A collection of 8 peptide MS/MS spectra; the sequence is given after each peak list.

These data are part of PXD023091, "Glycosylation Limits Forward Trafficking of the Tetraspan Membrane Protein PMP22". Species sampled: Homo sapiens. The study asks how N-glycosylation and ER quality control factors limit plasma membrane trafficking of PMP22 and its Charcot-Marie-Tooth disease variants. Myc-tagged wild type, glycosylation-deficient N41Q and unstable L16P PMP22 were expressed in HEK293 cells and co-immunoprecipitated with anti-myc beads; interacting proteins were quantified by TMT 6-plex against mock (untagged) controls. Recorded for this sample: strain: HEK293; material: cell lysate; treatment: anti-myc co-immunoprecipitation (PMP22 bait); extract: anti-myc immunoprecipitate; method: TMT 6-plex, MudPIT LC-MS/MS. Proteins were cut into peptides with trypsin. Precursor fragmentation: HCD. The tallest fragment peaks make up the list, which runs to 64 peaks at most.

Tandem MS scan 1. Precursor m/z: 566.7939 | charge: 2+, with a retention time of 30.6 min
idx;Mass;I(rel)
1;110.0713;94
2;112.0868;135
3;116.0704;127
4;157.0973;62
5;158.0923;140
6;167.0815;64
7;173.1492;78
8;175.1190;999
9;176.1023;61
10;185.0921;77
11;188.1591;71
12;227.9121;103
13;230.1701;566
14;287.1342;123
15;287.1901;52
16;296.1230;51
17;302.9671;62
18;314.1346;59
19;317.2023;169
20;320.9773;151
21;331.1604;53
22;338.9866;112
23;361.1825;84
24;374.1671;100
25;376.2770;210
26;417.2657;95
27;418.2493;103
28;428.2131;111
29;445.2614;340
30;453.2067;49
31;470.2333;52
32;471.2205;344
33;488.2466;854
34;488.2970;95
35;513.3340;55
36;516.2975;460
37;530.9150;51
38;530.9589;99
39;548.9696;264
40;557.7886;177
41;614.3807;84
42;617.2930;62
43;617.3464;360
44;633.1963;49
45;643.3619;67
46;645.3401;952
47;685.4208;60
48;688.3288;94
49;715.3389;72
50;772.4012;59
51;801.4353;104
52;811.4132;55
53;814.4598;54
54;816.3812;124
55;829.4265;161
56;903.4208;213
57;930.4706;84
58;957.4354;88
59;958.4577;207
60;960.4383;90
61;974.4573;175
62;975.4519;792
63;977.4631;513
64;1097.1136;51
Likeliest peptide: [TMT6plex]-SQAEPSER (99%)
Identified fragments: {"175.1190": "y1", "488.2466": "y4", "617.2930": "y5", "688.3288": "y6", "816.3812": "y7", "317.2023": "b1", "445.2614": "b2", "516.2975": "b3", "645.3401": "b4", "829.4265": "b6", "158.0923": "y1-NH3", "287.1342": "y2-NH3", "374.1671": "y3-NH3", "470.2333": "y4-H2O", "471.2205": "y4-NH3", "811.4132": "b6-H2O", "417.2657": "a2", "617.3464": "a4", "801.4353": "a6", "557.7886": "precursor-H2O 2+", "157.0973": "int(PS-CO)", "167.0815": "int(PS-H2O)", "185.0921": "int(PS)", "296.1230": "int(EPS-H2O)", "314.1346": "int(EPS)", "112.0868": "Imm-R-NH3", "230.1701": "cleaved tag"}

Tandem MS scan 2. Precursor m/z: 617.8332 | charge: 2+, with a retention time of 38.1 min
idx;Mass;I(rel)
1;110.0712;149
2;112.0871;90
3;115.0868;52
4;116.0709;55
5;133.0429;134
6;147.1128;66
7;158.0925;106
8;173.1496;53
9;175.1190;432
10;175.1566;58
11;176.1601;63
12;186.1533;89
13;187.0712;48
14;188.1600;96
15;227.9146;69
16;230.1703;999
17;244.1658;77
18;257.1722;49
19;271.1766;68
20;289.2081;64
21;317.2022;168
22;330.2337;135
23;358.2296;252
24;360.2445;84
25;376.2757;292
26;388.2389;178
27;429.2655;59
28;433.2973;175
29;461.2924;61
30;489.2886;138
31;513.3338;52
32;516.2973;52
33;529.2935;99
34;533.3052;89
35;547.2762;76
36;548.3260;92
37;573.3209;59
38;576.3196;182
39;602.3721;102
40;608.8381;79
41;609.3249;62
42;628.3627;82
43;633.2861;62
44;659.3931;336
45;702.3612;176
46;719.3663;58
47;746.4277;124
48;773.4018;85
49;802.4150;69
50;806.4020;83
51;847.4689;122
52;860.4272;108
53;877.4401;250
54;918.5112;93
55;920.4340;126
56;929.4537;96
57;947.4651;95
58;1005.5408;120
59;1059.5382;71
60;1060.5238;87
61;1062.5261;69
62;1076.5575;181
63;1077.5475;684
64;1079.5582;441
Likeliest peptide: [TMT6plex]-QASGEASSLR (99%)
Identified fragments: {"175.1190": "y1", "533.3052": "y5", "719.3663": "y7", "806.4020": "y8", "877.4401": "y9", "358.2296": "b1", "429.2655": "b2", "516.2973": "b3", "573.3209": "b4", "702.3612": "b5", "773.4018": "b6", "860.4272": "b7", "947.4651": "b8", "158.0925": "y1-NH3", "271.1766": "y2-NH3", "929.4537": "b8-H2O", "330.2337": "a1", "609.3249": "precursor-NH3 2+", "112.0871": "Imm-R-NH3", "230.1703": "cleaved tag"}

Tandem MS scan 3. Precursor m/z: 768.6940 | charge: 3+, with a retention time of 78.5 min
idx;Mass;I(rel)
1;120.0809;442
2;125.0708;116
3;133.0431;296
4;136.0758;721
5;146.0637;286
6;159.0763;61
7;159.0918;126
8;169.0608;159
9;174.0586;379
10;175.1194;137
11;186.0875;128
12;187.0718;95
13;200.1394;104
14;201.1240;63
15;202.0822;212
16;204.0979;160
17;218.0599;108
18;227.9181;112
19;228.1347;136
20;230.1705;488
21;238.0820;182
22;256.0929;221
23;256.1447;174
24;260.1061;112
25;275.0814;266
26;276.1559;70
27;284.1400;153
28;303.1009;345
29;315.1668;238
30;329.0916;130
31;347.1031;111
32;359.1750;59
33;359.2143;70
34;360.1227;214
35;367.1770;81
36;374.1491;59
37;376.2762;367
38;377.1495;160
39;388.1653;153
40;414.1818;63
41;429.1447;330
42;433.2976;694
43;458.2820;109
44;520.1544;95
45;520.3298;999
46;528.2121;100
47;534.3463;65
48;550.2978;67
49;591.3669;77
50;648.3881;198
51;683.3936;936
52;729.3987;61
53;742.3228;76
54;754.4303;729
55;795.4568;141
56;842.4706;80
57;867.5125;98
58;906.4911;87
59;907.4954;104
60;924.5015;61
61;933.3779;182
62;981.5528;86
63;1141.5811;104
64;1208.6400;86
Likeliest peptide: [Acetyl]-MEGC[Carbamidomethyl]VSNLMVC[Carbamidomethyl]NLAYSGK[TMT6plex] (99%)
Identified fragments: {"376.2762": "y1", "433.2976": "y2", "520.3298": "y3", "683.3936": "y4", "754.4303": "y5", "867.5125": "y6", "981.5528": "y7", "1141.5811": "y8", "174.0586": "b1", "303.1009": "b2", "360.1227": "b3", "520.1544": "b4", "933.3779": "b8", "146.0637": "a1", "159.0763": "int(EG-CO)", "169.0608": "int(EG-H2O)", "187.0718": "int(EG)", "200.1394": "int(NL-CO)", "202.0822": "int(SN)", "218.0599": "int(GC[Carbamidomethyl])", "228.1347": "int(NL)", "260.1061": "int(C[Carbamidomethyl]V)", "275.0814": "int(C[Carbamidomethyl]N)", "315.1668": "int(SNL)", "329.0916": "int(EGC[Carbamidomethyl]-H2O)", "347.1031": "int(EGC[Carbamidomethyl])", "359.1750": "int(NLM)", "374.1491": "int(VC[Carbamidomethyl]N)", "388.1653": "int(C[Carbamidomethyl]NL)", "133.0431": "Imm-C(cam)", "136.0758": "Imm-Y", "230.1705": "cleaved tag"}

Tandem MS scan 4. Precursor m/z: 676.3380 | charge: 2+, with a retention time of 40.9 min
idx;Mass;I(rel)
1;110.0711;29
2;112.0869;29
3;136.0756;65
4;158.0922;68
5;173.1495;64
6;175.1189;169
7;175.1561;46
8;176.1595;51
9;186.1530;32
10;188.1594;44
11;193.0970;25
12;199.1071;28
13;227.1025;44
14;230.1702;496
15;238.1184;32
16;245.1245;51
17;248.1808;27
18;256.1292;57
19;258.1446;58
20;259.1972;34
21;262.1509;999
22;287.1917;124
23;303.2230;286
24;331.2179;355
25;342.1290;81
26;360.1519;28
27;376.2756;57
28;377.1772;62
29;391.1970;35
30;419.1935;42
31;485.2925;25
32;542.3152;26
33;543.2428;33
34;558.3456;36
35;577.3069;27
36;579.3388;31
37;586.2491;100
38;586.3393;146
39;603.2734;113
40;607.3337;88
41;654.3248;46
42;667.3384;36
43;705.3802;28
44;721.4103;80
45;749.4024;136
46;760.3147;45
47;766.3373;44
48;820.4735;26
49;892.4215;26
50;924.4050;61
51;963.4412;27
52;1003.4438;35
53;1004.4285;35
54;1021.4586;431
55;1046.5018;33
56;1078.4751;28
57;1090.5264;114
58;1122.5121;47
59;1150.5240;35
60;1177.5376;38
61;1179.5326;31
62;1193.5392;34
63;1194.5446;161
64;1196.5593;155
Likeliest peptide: [TMT6plex]-TPGTYPEDSR (99%)
Identified fragments: {"175.1189": "y1", "262.1509": "y2", "377.1772": "y3", "603.2734": "y5", "766.3373": "y6", "924.4050": "y8", "1021.4586": "y9", "331.2179": "b1", "485.2925": "b3", "586.3393": "b4", "749.4024": "b5", "1090.5264": "b8", "158.0922": "y1-NH3", "245.1245": "y2-NH3", "360.1519": "y3-NH3", "586.2491": "y5-NH3", "1003.4438": "y9-H2O", "1004.4285": "y9-NH3", "303.2230": "a1", "558.3456": "a4", "721.4103": "a5", "667.3384": "precursor-H2O 2+", "199.1071": "int(PE-CO)", "227.1025": "int(PE)", "238.1184": "int(PGT-H2O)", "256.1292": "int(PGT)", "342.1290": "int(PED)", "419.1935": "int(PGTY)", "112.0869": "Imm-R-NH3", "136.0756": "Imm-Y", "230.1702": "cleaved tag"}

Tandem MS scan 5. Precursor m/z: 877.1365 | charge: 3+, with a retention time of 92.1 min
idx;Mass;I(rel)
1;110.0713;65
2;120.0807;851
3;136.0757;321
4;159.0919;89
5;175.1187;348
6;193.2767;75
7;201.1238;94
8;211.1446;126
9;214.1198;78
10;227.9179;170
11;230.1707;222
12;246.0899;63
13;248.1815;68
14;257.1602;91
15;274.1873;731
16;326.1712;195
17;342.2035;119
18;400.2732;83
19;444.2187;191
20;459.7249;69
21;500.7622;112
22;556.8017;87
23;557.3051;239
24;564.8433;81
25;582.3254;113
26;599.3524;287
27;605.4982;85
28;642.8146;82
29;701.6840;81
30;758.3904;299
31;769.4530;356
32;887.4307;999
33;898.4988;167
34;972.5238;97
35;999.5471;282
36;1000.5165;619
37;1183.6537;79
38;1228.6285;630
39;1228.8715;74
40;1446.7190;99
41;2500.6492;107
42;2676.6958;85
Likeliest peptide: [TMT6plex]-GLNEDELLDFAALTEGLPLDVR (99%)
Identified fragments: {"175.1187": "y1", "274.1873": "y2", "599.3524": "y5", "769.4530": "y7", "898.4988": "y8", "999.5471": "y9", "1183.6537": "y11", "400.2732": "b2", "758.3904": "b5", "887.4307": "b6", "1000.5165": "b7", "1228.6285": "b9", "1446.7190": "b11", "257.1602": "y2-NH3", "582.3254": "y5-NH3", "972.5238": "a7", "211.1446": "int(LP)", "326.1712": "int(PLD)", "342.2035": "int(LLD)", "120.0807": "Imm-F", "230.1707": "cleaved tag"}

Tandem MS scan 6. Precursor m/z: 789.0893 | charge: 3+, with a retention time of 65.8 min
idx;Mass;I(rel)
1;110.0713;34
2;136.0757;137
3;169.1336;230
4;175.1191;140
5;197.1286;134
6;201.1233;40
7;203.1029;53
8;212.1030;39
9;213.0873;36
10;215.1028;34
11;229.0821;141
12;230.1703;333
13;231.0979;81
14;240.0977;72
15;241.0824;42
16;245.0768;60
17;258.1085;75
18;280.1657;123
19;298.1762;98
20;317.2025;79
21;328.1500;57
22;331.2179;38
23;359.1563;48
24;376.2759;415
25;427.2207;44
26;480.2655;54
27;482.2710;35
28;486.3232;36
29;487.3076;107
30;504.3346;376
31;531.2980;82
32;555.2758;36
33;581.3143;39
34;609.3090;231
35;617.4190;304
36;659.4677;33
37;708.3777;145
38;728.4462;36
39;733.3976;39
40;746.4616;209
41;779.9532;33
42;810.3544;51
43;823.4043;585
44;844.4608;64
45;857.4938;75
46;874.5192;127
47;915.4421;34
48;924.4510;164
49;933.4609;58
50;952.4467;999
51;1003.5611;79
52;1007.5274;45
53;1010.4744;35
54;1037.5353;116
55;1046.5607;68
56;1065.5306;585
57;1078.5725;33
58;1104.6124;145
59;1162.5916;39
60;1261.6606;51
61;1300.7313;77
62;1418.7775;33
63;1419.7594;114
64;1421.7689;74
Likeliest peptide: [TMT6plex]-SYEVDELPVTEQELQK[TMT6plex] (99%)
Identified fragments: {"376.2759": "y1", "504.3346": "y2", "617.4190": "y3", "746.4616": "y4", "874.5192": "y5", "1003.5611": "y6", "1104.6124": "y7", "1300.7313": "y9", "317.2025": "b1", "480.2655": "b2", "609.3090": "b3", "708.3777": "b4", "823.4043": "b5", "952.4467": "b6", "1065.5306": "b7", "1162.5916": "b8", "1261.6606": "b9", "486.3232": "y2-H2O", "487.3076": "y2-NH3", "728.4462": "y4-H2O", "857.4938": "y5-NH3", "581.3143": "a3", "924.4510": "a6", "1037.5353": "a7", "169.1336": "int(PV-CO)", "197.1286": "int(PV)", "201.1233": "int(VT)", "203.1029": "int(TE-CO)", "213.0873": "int(TE-H2O)", "215.1028": "int(VD)", "231.0979": "int(TE)", "240.0977": "int(EQ-H2O)", "245.0768": "int(DE)", "258.1085": "int(EQ)", "280.1657": "int(PVT-H2O)", "298.1762": "int(PVT)", "359.1563": "int(TEQ)", "427.2207": "int(PVTE)", "555.2758": "int(PVTEQ)", "136.0757": "Imm-Y", "230.1703": "cleaved tag"}

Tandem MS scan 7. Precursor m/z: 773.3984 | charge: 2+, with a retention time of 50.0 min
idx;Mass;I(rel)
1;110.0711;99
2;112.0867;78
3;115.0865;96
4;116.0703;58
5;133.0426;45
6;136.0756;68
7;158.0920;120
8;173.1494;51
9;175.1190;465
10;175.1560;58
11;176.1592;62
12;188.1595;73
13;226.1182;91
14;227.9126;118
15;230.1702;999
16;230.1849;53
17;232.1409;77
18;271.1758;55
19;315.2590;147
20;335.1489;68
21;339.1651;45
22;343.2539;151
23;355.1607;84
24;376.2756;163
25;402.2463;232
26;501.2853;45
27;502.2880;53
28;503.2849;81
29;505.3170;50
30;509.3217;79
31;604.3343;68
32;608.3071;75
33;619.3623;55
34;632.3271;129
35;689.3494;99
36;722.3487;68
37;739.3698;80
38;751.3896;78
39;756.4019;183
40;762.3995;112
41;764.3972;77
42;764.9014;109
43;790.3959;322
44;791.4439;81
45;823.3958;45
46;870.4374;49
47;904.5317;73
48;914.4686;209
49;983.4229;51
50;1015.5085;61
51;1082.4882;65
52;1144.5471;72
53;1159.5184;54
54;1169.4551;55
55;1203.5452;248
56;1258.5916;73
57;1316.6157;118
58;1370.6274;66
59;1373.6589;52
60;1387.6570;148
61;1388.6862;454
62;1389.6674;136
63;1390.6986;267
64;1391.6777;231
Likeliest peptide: [TMT6plex]-LC[Carbamidomethyl]EGTPQEGGLR (99%)
Identified fragments: {"175.1190": "y1", "402.2463": "y4", "756.4019": "y7", "914.4686": "y9", "1203.5452": "y11", "343.2539": "b1", "503.2849": "b2", "632.3271": "b3", "689.3494": "b4", "790.3959": "b5", "1015.5085": "b7", "1144.5471": "b8", "1258.5916": "b10", "158.0920": "y1-NH3", "271.1758": "y2-NH3", "739.3698": "y7-NH3", "315.2590": "a1", "604.3343": "a3", "762.3995": "a5", "764.3972": "precursor-H2O 2+", "355.1607": "int(PQE)", "112.0867": "Imm-R-NH3", "133.0426": "Imm-C(cam)", "230.1702": "cleaved tag", "764.9014": "precursor-H2O 2+ iso1"}

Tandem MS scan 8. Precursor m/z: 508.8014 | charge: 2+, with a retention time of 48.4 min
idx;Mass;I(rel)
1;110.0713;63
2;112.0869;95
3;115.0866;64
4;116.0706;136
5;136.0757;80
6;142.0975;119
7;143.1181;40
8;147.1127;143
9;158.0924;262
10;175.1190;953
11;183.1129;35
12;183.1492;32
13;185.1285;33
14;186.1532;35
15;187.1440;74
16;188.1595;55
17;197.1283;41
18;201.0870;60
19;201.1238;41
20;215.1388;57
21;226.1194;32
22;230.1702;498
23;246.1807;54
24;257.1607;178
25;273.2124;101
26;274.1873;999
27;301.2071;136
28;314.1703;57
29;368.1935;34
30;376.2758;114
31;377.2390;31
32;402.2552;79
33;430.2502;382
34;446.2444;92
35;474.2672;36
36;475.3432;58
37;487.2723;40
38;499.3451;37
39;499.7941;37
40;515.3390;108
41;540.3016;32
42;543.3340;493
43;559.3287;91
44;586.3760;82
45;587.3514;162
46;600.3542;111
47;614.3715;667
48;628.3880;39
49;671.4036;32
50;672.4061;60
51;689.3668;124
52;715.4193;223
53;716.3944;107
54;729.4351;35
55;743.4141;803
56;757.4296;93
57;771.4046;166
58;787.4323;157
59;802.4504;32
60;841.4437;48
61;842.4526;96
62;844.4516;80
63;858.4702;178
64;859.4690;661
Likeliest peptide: [TMT6plex]-AELAEVR (99%)
Identified fragments: {"175.1190": "y1", "274.1873": "y2", "474.2672": "y4", "587.3514": "y5", "716.3944": "y6", "301.2071": "b1", "430.2502": "b2", "543.3340": "b3", "614.3715": "b4", "743.4141": "b5", "158.0924": "y1-NH3", "257.1607": "y2-NH3", "273.2124": "a1", "402.2552": "a2", "515.3390": "a3", "586.3760": "a4", "715.4193": "a5", "499.7941": "precursor-H2O 2+", "185.1285": "int(LA)", "201.0870": "int(AE)", "314.1703": "int(ELA)", "112.0869": "Imm-R-NH3", "230.1702": "cleaved tag"}